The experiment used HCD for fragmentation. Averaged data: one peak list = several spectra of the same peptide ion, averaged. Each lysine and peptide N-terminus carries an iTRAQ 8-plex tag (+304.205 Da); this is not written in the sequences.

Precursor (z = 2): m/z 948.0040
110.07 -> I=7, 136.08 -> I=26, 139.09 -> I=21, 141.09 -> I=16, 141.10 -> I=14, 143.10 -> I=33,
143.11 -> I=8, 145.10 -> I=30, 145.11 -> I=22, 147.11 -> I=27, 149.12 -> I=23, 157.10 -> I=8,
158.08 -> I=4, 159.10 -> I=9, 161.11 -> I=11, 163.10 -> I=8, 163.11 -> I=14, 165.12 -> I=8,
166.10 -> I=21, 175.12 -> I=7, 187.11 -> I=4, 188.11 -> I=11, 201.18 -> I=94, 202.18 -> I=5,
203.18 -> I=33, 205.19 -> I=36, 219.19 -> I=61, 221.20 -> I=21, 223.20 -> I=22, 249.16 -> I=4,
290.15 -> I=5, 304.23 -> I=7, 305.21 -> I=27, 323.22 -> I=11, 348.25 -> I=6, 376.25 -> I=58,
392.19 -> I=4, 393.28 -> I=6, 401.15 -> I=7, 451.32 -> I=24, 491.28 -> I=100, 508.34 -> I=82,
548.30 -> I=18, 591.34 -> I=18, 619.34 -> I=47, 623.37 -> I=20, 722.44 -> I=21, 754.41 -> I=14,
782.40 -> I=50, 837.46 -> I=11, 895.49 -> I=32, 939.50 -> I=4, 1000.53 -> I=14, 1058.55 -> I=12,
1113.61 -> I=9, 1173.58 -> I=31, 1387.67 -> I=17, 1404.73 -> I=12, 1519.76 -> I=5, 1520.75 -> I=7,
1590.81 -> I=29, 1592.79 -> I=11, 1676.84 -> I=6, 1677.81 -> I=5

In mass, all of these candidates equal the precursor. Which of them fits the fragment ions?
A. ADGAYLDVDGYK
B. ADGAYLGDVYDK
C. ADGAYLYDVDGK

C, namely ADGAYLYDVDGK.

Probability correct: 99%
Peak labels: b2 (491.28) | y2 (508.34) | b1 (376.25) | b5 (782.40) | b4 (619.34) | b6 (895.49) | b8 (1173.58) | intact tag (305.21) | immonium Y (136.08) | y1 (451.32) | y4 (722.44) | y3 (623.37) | b3 (548.30) | a4 (591.34) | b10 (1387.67) | a5 (754.41) | y6 (1000.53) | b7 (1058.55) | y10 (1404.73) | y5 (837.46) | y7 (1113.61) | y11 M+1 (1520.75) | a1 (348.25) | y11 (1519.76) | precursor-NH3^2 (939.50) | LYD internal (392.19)